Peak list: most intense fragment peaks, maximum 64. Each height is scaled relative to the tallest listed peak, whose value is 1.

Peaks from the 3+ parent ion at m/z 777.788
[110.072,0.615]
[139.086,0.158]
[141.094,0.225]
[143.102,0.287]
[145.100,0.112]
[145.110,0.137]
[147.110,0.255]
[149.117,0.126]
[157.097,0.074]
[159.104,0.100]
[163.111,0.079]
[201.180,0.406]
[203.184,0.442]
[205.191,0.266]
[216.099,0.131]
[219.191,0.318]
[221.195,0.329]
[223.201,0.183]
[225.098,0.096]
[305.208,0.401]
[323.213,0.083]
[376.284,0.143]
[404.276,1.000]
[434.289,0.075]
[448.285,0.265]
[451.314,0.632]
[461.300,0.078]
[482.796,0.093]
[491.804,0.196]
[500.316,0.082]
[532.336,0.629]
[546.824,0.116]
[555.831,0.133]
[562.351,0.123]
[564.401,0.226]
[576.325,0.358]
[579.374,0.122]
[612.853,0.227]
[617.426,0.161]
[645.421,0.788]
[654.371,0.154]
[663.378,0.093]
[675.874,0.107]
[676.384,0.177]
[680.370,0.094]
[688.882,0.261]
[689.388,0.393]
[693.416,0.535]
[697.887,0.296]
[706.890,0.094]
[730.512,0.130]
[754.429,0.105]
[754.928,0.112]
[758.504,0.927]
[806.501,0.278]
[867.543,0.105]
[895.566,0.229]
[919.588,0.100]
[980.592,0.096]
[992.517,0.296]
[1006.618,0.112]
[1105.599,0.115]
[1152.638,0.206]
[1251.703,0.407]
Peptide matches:
#1 (itraq8)-VQLLHSQNTSLINQK(itraq8) - 99%
Theoretical neutral mass: 2330.3532 Da; Bonds covered: 14 of 14; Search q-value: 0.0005; Observed mass: 2330.342 Da; Order not shown by the fragments: none
Assigned peaks: {"imm H": 110.072, "int(SQ)": 216.099, "int(HS)": 225.098, "a1": 376.284, "b1": 404.276, "y1-NH3": 434.289, "b5++": 448.285, "y1": 451.314, "b6-H2O++": 482.796, "b6++": 491.804, "b2": 532.336, "b7-H2O++": 546.824, "b7++": 555.831, "y2-NH3": 562.351, "y2": 579.374, "b8++": 612.853, "a3": 617.426, "b3": 645.421, "b9-H2O++": 654.371, "b9++": 663.378, "y3-NH3": 676.384, "y3": 693.416, "b10-H2O++": 697.887, "b10++": 706.890, "a4": 730.512, "b11-H2O++": 754.429, "b11-NH3++": 754.928, "b4": 758.504, "y4": 806.501, "b5": 895.566, "y5": 919.588, "y6": 1006.618}

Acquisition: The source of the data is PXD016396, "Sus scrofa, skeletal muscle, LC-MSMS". Organism of origin: Sus scrofa domesticus. Weaned piglets were fed a control diet (1.31% lysine), a lysine-deficient diet (0.83%), or a lysine-deficient diet followed by rescue with the control level, to test whether satellite cells and the mTORC1 pathway mediate lysine-driven muscle growth. Longissimus dorsi muscle from day 28 was analysed by 8-plex iTRAQ proteomics, with the three diet groups multiplexed in each run. Sample details: run type: fraction series; strain: Duroc x Landrace x Large White crossbred; material: longissimus dorsi skeletal muscle; multiplexed diets: control (1.31% lysine), lysine deficiency (0.83% lysine), lysine rescue, pooled reference; fraction: 10. Proteins were digested with trypsin. Instrument: Orbitrap Fusion (fragmentation by HCD).